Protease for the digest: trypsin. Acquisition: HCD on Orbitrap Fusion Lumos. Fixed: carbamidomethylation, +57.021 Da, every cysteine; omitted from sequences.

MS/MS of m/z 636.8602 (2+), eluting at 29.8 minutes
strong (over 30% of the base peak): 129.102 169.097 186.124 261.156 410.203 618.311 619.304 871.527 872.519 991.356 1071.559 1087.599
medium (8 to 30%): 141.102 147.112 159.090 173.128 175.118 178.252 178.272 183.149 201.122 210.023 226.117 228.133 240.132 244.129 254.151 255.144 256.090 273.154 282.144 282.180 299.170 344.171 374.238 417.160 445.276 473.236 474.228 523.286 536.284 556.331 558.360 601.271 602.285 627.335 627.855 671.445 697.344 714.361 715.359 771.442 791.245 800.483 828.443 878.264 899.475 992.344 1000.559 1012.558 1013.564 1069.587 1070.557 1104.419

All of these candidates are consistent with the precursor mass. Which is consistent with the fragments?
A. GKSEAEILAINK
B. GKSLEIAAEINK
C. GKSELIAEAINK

A, sequence GKSEAEILAINK. Per candidate, the matched b and y ions number 18 for A, 9 for B and 12 for C.

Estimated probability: 0.99
Assignments: 129.102 (y1-H2O), 147.112 (y1), 169.097 (b2-NH3), 186.124 (b2), 228.133 (int IN), 244.129 (y2-NH3), 255.144 (b3-H2O), 261.156 (y2), 273.154 (b3), 299.170 (int AIN), 374.238 (y3), 417.160 (int SEAE), 445.276 (y4), 473.236 (b5), 558.360 (y5), 602.285 (b6), 627.855 (precursor-H2O 2+), 671.445 (y6), 697.344 (b7-H2O), 715.359 (b7), 800.483 (y7), 828.443 (b8), 871.527 (y8), 899.475 (b9), 1000.559 (y9), 1012.558 (b10), 1013.564 (b10 isotope), 1069.587 (y10-H2O), 1070.557 (y10-NH3), 1087.599 (y10)